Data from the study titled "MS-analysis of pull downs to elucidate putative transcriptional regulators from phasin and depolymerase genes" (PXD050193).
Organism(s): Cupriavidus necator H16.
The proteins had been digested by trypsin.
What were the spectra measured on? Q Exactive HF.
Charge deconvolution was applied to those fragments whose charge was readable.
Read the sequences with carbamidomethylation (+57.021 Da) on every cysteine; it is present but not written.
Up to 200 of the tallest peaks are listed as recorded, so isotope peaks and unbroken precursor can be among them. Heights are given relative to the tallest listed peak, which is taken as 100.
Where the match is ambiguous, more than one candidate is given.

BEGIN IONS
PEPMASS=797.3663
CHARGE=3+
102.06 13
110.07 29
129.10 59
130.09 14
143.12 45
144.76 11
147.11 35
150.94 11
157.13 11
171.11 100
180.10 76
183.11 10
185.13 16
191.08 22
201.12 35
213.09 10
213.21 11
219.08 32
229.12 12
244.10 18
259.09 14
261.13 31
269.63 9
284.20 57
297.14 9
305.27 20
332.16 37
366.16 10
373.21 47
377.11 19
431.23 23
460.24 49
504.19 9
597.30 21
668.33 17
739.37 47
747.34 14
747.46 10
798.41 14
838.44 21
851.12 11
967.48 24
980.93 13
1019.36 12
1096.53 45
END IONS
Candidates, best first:
1) VALM[+15.9949]ASSEGGM[+15.9949]DIEEVAAHSPEK | 0.99
Molecular formula: C98H160N26O39S2; Monoisotopic mass: 2389.0777 Da; Precursor error: -0.3 ppm; Share of listed intensity explained: 76%; Bond coverage: 12 of 22; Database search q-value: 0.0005; Protein match: Succinate--CoA ligase [ADP-forming] subunit beta (sucC, Q0KE75); Position in protein: 121-143; Protein's organism: Cupriavidus necator; Measured neutral mass: 2389.077 Da
Fragment assignments: 171.11 b2 | 129.10 y1-H2O | 284.20 b3 | 460.24 y4 | 373.21 y3 | 739.37 y7 | 1096.53 y10 | 143.12 a2 | 332.16 int ALM[+15.9949] | 201.12 int DI-CO | 147.11 y1 | 219.08 int M[+15.9949]A | 261.13 int LM[+15.9949] | 110.07 Imm-H | 967.48 y9 | 431.23 b4 | 191.08 int M[+15.9949]A-CO | 838.44 y8 | 597.30 y5 | 377.11 int GGM[+15.9949]D | 668.33 y6 | 185.13 int AL | 259.09 int EE | 130.09 y1-NH3 | 102.06 Imm-E | 229.12 int DI | 157.13 int AL-CO